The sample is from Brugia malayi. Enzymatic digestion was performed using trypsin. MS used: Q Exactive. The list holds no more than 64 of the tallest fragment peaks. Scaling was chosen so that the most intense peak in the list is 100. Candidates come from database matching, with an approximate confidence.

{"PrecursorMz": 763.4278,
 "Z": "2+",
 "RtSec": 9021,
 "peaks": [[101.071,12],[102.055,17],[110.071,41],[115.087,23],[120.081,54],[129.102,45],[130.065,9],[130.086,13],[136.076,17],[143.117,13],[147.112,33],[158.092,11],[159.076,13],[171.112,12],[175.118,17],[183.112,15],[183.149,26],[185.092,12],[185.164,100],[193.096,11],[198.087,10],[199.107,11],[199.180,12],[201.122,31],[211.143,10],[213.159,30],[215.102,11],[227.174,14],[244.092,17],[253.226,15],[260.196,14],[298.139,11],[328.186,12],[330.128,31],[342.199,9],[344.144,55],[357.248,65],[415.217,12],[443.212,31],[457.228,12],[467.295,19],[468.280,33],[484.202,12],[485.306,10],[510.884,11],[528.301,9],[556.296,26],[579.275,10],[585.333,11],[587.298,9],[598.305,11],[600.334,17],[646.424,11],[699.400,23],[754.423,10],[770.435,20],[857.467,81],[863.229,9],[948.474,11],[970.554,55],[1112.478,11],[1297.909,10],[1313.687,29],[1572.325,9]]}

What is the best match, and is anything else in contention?
LVDDLLSAVDQPLK
Conf.: 99%

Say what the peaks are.
- y1, 147.112
- y2, 260.196
- y3, 357.248
- y4, 485.306
- y5, 600.334
- y6, 699.400
- y7, 770.435
- y8, 857.467
- y9, 970.554
- y12, 1313.687
- b2, 213.159
- b3, 328.186
- b4, 443.212
- b5, 556.296
- y1-H2O, 129.102
- y1-NH3, 130.086
- y4-H2O, 467.295
- y4-NH3, 468.280
- a2, 185.164
- a4, 415.217
- a5, 528.301
- precursor-H2O^2, 754.423
- int(AV-CO), 143.117
- int(SA), 159.076
- int(AV), 171.112
- int(LS-H2O), 183.112
- int(PL-CO), 183.149
- int(LL-CO), 199.180
- int(LS), 201.122
- int(PL), 211.143
- int(VD), 215.102
- int(LL), 227.174
- int(DQ), 244.092
- int(VDD), 330.128
- int(DLL), 342.199
- int(DDL), 344.144
- int(DDLL), 457.228
- imm(Q), 101.071

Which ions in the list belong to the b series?
b2, b3, b4 and b5.

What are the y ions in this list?
y1, y2, y3, y4, y5, y6, y7, y8, y9 and y12.

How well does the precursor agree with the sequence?
Against the calculated m/z of 763.4272, the error is +0.7 ppm.

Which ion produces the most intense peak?
The signal at m/z 185.164 corresponds to a2, namely the first 2 residues (LV), charge 1+, minus CO.